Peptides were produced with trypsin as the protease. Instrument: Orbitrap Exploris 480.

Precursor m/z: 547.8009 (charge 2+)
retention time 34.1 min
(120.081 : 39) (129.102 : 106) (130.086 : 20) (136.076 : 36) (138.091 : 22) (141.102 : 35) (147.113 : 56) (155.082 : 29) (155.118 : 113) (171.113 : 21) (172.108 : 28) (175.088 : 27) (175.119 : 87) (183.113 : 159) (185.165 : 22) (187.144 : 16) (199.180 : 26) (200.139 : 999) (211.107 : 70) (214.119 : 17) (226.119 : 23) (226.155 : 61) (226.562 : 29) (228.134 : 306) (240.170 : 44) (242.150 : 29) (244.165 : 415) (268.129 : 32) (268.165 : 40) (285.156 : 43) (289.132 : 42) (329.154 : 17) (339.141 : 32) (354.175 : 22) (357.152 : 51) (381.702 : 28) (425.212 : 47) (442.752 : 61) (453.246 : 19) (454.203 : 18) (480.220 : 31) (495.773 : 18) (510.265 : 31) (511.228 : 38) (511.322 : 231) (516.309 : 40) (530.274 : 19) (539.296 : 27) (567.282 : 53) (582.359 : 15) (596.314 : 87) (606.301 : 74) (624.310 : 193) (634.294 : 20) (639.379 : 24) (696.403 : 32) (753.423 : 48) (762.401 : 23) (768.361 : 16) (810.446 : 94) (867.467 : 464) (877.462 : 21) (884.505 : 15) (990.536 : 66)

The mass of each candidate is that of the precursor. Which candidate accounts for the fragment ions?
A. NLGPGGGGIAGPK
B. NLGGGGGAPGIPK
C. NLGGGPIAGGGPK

NLGGGGGAPGIPK, choice B.

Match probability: 99%
Peaks accounted for: y1-H2O at 129.102 | y1-NH3 at 130.086 | y1 at 147.113 | int. PG at 155.082 | int. LG at 171.113 | a2 at 200.139 | b2-NH3 at 211.107 | int. GAP at 226.119 | y2-H2O at 226.155 | b2 at 228.134 | y2 at 244.165 | b3-NH3 at 268.129 | int. PGI at 268.165 | b3 at 285.156 | y5 at 511.322 | y6 at 582.359 | y7 at 639.379 | y8 at 696.403 | y9 at 753.423 | y10 at 810.446 | y11 at 867.467